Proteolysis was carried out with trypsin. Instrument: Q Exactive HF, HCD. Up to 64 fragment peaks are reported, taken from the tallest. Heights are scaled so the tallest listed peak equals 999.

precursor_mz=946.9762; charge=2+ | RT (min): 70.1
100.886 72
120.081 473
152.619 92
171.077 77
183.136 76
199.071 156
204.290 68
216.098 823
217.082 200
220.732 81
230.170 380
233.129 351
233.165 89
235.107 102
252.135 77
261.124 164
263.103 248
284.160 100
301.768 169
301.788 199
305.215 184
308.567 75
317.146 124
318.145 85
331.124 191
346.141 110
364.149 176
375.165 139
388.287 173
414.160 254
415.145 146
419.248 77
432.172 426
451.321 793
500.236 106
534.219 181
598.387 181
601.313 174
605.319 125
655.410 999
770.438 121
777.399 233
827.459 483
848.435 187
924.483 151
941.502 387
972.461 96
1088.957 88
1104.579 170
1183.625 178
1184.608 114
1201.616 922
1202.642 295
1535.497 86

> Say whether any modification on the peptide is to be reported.
Modified: yes (a TMTpro tag on K14).

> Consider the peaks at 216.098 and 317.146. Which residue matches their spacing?
Peak-to-peak difference 101.048; matches threonine (T), residue mass 101.048.

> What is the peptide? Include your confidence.
TNTDFLPYNGDGFK(tmtpro)
Probability correct: 0.99

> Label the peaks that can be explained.
120.081,F immonium
199.071,b2-NH3
216.098,b2
217.082,int(TD)
233.129,int(PY-CO)
235.107,int(DF-CO)
261.124,int(PY)
263.103,int(DF)
305.215,intact tag
317.146,b3
331.124,int(NTD)
346.141,int(TDF-H2O)
364.149,int(TDF)
375.165,int(PYN)
414.160,b4-H2O
415.145,b4-NH3
432.172,b4
451.321,y1
598.387,y2
601.313,y8^2
655.410,y3
770.438,y4
827.459,y5
924.483,y6-NH3
941.502,y6
1201.616,y8